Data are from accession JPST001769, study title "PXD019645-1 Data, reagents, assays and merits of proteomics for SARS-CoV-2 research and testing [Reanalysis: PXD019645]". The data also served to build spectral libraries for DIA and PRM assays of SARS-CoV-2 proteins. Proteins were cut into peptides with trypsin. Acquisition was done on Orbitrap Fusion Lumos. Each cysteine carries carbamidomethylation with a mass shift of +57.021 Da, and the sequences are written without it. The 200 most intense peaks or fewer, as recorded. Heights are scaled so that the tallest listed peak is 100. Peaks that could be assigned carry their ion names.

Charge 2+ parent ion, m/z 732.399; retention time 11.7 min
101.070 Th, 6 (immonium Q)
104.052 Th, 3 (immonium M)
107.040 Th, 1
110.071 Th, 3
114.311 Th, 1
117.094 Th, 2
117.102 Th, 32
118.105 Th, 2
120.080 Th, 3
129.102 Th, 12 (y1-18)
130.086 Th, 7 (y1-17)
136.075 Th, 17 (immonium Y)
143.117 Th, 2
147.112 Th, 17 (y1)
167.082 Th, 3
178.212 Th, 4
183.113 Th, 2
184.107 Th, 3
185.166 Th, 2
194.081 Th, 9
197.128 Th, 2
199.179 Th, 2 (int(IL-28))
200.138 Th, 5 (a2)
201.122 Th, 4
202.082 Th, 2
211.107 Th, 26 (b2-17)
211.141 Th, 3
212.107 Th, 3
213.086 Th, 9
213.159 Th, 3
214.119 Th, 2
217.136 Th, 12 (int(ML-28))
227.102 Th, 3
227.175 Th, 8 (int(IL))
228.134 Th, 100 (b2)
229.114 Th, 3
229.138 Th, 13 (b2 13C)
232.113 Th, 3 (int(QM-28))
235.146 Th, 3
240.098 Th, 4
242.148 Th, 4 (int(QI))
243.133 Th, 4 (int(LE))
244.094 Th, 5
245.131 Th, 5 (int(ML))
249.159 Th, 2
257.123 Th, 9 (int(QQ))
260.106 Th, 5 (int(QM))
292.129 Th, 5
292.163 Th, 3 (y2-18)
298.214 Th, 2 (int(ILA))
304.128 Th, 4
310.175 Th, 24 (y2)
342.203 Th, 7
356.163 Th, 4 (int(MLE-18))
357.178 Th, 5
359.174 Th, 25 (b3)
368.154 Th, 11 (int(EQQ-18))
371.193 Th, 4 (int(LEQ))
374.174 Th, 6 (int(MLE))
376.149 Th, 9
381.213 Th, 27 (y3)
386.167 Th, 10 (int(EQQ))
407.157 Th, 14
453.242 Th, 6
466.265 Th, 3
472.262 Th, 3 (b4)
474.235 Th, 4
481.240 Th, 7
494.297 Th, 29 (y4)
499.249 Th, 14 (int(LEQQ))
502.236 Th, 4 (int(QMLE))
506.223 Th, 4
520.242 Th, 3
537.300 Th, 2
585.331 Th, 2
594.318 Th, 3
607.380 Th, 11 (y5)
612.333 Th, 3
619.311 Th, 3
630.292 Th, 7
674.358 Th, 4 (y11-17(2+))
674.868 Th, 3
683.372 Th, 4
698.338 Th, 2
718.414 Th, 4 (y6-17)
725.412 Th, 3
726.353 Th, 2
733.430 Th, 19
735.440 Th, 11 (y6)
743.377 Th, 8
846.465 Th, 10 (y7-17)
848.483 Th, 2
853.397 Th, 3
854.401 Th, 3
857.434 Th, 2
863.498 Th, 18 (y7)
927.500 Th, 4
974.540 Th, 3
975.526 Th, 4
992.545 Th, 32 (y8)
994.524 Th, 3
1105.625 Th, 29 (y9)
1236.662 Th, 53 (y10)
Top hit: VQMLEQQILAYK
Probability correct: 0.99
PTMs: none
Chemical formula: C66H110N16O19S
Explained intensity: 69%
Cleavages seen: 10 of 11
Order taken from the database: V1-Q2